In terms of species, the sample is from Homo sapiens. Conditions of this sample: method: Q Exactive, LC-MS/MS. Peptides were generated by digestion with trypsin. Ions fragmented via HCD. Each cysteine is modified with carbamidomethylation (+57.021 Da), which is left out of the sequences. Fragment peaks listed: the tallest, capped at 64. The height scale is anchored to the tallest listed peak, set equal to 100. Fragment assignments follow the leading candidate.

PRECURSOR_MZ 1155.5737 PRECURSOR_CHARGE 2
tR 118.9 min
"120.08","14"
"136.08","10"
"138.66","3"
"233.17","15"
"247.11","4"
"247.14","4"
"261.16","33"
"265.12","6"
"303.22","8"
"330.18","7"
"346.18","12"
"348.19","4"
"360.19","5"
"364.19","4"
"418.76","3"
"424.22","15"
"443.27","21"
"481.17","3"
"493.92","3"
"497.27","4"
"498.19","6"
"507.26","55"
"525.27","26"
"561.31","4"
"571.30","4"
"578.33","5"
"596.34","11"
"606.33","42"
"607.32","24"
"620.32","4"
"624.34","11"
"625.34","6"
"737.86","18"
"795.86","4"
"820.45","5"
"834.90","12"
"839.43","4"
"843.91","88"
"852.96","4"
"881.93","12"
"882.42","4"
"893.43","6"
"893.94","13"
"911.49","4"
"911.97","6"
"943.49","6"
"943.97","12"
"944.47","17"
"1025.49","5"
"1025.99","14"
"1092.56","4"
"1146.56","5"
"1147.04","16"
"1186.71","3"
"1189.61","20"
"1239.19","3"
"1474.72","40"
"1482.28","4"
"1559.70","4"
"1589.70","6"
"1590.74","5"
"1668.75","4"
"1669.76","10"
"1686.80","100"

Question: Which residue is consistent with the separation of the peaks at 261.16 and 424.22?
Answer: Here the gap is 163.06, a match for tyrosine (Y) with its residue mass of 163.06.

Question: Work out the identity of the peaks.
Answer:
303.22 → y2
620.32 → y5
820.45 → y7
1092.56 → y10
1189.61 → y11
1474.72 → y14
737.86 → y14^2+
1686.80 → y16
843.91 → y16^2+
943.97 → y18^2+
1025.49 → y19^2+
261.16 → b2
424.22 → b3
525.27 → b4
624.34 → b5
893.43 → b8
1669.76 → y16-NH3
834.90 → y16-H2O^2+
507.26 → b4-H2O
606.33 → b5-H2O
1559.70 → b15-H2O
233.17 → a2
497.27 → a4
596.34 → a5
1146.56 → precursor-H2O^2+
1147.04 → precursor-NH3^2+
247.11 → int. YT-H2O
265.12 → int. YT
346.18 → int. YTV-H2O
364.19 → int. YTV
498.19 → int. PN[Deamidated]GNN
120.08 → Imm-F
136.08 → Imm-Y
944.47 → y18^2+ isotope

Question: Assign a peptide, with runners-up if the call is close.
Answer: {"FLYTVPN[Deamidated]GNNPTGNSLTSERK": "99%"}